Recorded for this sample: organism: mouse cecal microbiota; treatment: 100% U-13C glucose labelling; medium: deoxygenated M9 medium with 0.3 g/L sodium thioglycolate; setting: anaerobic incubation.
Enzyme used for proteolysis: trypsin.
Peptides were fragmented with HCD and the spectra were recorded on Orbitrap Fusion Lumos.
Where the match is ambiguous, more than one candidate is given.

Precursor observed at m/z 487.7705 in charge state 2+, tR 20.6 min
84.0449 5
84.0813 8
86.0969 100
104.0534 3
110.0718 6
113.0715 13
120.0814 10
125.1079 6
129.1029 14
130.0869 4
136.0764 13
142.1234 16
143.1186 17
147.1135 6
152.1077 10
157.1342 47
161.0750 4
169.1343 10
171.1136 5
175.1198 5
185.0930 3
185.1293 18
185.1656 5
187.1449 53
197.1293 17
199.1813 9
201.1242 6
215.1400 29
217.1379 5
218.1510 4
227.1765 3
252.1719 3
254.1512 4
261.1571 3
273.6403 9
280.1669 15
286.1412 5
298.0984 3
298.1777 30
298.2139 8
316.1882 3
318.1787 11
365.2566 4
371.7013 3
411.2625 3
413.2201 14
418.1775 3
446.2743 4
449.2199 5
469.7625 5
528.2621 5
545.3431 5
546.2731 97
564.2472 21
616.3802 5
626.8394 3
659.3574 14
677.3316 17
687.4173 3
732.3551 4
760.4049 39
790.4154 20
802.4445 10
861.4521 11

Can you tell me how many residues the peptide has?
Number of residues: 9.

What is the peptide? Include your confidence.
AILLGC[Carbamidomethyl]EAK
Conf.: 98%

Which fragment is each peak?
84.04 imm. E-H2O, 84.08 imm. K-NH3, 86.10 imm. L/I, 129.10 y(1)-H2O, 130.09 y(1)-NH3, 147.11 y(1), 157.13 a(2), 185.13 b(2), 201.12 y(2)-NH3, 218.15 y(2), 298.21 b(3), 564.25 y(5), 677.33 y(6), 790.42 y(7)